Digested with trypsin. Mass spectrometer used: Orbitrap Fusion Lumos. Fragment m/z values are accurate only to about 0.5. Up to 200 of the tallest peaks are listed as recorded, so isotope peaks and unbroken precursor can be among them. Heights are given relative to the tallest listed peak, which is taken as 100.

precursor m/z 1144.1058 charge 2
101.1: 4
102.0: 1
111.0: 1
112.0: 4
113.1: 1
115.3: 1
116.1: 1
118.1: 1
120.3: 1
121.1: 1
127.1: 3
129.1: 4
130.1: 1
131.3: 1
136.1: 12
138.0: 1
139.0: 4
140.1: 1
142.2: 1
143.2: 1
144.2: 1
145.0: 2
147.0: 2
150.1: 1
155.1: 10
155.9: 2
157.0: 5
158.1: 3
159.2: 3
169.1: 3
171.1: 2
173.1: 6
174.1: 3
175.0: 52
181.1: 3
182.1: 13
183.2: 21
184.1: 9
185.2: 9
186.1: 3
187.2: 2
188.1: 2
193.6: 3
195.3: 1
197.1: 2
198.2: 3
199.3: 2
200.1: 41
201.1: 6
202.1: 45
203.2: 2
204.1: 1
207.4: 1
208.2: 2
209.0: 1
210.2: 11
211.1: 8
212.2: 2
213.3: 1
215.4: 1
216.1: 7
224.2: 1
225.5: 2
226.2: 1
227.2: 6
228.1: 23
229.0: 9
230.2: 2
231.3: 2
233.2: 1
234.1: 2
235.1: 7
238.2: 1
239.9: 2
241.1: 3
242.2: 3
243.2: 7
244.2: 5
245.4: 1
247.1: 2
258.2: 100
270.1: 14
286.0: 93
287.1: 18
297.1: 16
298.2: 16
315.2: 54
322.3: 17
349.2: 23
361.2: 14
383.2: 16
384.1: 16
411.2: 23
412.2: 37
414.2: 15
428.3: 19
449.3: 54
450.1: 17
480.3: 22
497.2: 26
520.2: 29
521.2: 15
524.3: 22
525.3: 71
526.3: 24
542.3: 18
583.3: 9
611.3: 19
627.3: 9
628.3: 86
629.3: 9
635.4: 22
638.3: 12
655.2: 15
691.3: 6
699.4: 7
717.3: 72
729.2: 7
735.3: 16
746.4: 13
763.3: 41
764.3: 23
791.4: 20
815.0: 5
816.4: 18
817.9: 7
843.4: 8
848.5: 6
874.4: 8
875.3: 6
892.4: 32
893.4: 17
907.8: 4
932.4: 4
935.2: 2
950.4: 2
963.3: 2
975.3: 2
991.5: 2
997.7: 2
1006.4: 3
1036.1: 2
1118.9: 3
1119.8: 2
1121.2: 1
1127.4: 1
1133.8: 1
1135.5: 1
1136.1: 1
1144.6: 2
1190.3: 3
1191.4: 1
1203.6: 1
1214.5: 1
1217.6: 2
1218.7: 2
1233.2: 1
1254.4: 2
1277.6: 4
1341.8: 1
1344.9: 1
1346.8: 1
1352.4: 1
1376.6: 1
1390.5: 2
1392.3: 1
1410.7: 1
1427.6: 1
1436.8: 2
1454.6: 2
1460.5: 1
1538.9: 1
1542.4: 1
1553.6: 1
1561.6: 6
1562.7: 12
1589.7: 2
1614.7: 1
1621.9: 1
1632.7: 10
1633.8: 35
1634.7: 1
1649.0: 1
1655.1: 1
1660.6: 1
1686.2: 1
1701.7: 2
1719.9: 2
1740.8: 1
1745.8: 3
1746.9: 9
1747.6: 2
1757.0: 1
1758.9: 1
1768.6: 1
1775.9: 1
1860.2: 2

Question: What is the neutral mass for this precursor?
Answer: By the relation M = (m/z − 1.00728) × 2, M is 2286.197 Da.

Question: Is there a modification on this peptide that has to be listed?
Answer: Nope.

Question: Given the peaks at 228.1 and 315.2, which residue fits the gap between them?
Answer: A gap of 87.1 fits serine (S), residue mass 87.0.

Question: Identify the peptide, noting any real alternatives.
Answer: QVSNLLATNEVLLEQNAQFR
P(correct): 99%
Runners-up: n/a

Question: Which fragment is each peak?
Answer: {"175.0": "y1 +R", "322.3": "y2 +F", "635.4": "y5 +NAQ", "763.3": "y6 +Q", "892.4": "y7 +E", "1632.7": "y14", "1745.8": "y15 +L", "228.1": "b2 +QV", "315.2": "b3 +S", "542.3": "b5 +NL", "655.2": "b6 +L", "157.0": "y1-H2O", "746.4": "y6-NH3", "874.4": "y7-H2O", "210.2": "b2-H2O", "297.1": "b3-H2O", "298.2": "b3-NH3", "411.2": "b4-H2O", "412.2": "b4-NH3", "524.3": "b5-H2O", "525.3": "b5-NH3", "638.3": "b6-NH3", "101.1": "a1", "200.1": "a2", "627.3": "a6", "526.3": "b5-NH3 M+1", "764.3": "y6 M+1", "893.4": "y7 M+1"}

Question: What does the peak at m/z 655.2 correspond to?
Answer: m/z 655.2 represents b6, namely the first 6 residues (QVSNLL), charge 1+.

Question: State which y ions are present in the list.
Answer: y1, y2, y5, y6, y7, y14 and y15.

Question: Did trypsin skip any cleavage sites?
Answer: Count: 0.